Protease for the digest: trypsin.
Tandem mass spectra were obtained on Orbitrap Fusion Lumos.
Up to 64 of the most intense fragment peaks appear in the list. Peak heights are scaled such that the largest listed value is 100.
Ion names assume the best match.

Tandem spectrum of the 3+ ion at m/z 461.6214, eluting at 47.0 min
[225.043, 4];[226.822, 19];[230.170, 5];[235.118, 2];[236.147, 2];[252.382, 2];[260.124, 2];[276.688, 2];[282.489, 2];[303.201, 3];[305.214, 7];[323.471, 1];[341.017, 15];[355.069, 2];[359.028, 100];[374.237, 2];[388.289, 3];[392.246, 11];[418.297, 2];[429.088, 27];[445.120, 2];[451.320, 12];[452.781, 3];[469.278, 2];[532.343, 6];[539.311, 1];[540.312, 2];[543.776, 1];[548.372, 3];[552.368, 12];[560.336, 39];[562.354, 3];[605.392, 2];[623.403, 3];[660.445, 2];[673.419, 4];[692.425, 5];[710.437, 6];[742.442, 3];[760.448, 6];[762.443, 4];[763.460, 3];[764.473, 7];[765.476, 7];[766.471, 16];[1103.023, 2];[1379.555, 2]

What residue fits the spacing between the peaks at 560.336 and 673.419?
That is a gap of 113.083, so it matches leucine or isoleucine (L/I) (residue mass 113.084).

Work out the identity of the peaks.
y1 at 451.32, y2 at 552.37, y2^2 at 276.69, y3 at 623.40, y4 at 710.44, b1 at 392.25, b3 at 560.34, b4 at 673.42, b5 at 760.45, y3-H2O at 605.39, y3-H2O^2 at 303.20, y4-H2O at 692.43, b5-H2O at 742.44, a3 at 532.34, SAT internal at 260.12, cleaved tag at 305.21

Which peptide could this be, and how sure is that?
(+304.21)-SPAISATK(+304.21), probability 0.99